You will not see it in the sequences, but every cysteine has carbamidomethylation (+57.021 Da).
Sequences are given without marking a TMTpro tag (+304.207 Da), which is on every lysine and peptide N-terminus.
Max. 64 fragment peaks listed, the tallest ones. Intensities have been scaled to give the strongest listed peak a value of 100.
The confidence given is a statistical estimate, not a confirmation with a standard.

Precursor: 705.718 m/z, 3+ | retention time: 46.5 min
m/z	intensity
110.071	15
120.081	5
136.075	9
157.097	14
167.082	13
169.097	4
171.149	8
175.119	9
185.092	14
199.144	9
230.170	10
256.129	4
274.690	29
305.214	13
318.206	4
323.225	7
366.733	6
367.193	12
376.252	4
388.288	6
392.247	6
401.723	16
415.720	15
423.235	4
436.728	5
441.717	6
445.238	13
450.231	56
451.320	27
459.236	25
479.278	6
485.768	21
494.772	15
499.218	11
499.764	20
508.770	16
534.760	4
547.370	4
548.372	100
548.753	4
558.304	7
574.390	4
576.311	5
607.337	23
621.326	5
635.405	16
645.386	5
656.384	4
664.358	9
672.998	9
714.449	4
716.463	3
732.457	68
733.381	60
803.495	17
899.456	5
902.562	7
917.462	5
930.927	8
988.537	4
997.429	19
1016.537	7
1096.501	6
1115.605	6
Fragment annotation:
y(1)	451.320
y(2)	548.372
y(2)++	274.690
y(3)	635.405
y(3)++	318.206
y(4)	732.457
y(4)++	366.733
y(5)	803.495
y(6)	902.562
b(1)	392.247
b(2)	479.278
b(3)	607.337
b(4)	664.358
y(4)-H2O	714.449
b(5)-H3PO4	733.381
b(7)-H3PO4	917.462
b(7)-H2O	997.429
b(8)-H3PO4	1016.537
b(8)-H2O	1096.501
b(9)-H3PO4	1115.605
internal-PS-CO	157.097
internal-PS-H2O	167.082
internal-AP	169.097
internal-VV-CO	171.149
internal-PS	185.092
internal-VV	199.144
internal-APS	256.129
whole tag	305.214
Putative IDs:
  SSQGS[+79.9663]PSVVVAPSPK	99%
Mods: phosphorylation on S5
Elemental formula: C77[13C]14H154N19[15N]4O31P
Explained intensity: 58%
Backbone bonds with an ion: 10 of 14
Protein: E3 ubiquitin-protein ligase TTC3 (TTC3, P53804)
Protein positions: 1923-1937
Taxon: Homo sapiens
Order not fixed by the main ion series: S5-V9

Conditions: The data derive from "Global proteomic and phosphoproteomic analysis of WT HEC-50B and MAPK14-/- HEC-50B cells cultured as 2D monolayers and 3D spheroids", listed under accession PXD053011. The specimen is from Homo sapiens. Sample details: strain: HEC-50B; material: cells; time: 12 days culture; extract: phosphopeptides (Fe-NTA enrichment); mixed conditions: wild type and MAPK14 knockout, 2D monolayer and 3D spheroid; fraction: 2. Proteolytic enzyme: trypsin. The measurements used Orbitrap Exploris 480 as the mass spectrometer and HCD for fragmentation.